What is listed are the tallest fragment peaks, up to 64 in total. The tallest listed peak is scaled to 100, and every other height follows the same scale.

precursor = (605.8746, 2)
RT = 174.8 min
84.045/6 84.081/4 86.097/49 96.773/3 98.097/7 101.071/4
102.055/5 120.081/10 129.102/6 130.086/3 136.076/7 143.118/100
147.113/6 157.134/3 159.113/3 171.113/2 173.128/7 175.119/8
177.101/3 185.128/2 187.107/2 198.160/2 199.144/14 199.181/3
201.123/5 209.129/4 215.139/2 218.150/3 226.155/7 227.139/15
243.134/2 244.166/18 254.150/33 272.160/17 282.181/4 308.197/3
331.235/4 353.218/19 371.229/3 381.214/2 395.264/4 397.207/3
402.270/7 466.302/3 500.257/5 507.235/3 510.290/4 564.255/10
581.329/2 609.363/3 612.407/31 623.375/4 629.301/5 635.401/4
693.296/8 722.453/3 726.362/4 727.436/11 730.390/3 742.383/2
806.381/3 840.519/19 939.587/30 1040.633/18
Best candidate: (cam)-ITVLDPIALAK [0.75]
Fragment matches:
84.045/6 [?] 84.081/4 [imm. K-NH3] 86.097/49 [imm. L/I] 96.773/3 [?] 98.097/7 [?] 101.071/4 [?]
102.055/5 [?] 120.081/10 [?] 129.102/6 [y1-H2O] 130.086/3 [y1-NH3] 136.076/7 [?] 143.118/100 [a1]
147.113/6 [y1] 157.134/3 [internal IA-CO] 159.113/3 [?] 171.113/2 [b1] 173.128/7 [?] 175.119/8 [?]
177.101/3 [?] 185.128/2 [internal IA] 187.107/2 [?] 198.160/2 [?] 199.144/14 [?] 199.181/3 [?]
201.123/5 [y2-NH3] 209.129/4 [?] 215.139/2 [?] 218.150/3 [y2] 226.155/7 [?] 227.139/15 [?]
243.134/2 [?] 244.166/18 [a2] 254.150/33 [b2-H2O] 272.160/17 [b2] 282.181/4 [internal PIA] 308.197/3 [?]
331.235/4 [y3] 353.218/19 [b3-H2O] 371.229/3 [b3] 381.214/2 [?] 395.264/4 [internal PIAL] 397.207/3 [internal DPIA]
402.270/7 [y4] 466.302/3 [b4-H2O] 500.257/5 [?] 507.235/3 [?] 510.290/4 [?] 564.255/10 [?]
581.329/2 [b5-H2O] 609.363/3 [?] 612.407/31 [y6] 623.375/4 [?] 629.301/5 [?] 635.401/4 [?]
693.296/8 [?] 722.453/3 [?] 726.362/4 [?] 727.436/11 [y7] 730.390/3 [?] 742.383/2 [?]
806.381/3 [?] 840.519/19 [y8] 939.587/30 [y9] 1040.633/18 [y10]

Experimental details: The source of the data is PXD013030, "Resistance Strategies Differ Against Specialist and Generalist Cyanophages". Experimental condition: organism: Synechococcus; treatment: cyanophage infection. The sample was digested using trypsin. Tandem mass spectra were obtained on Q Exactive by means of HCD fragmentation.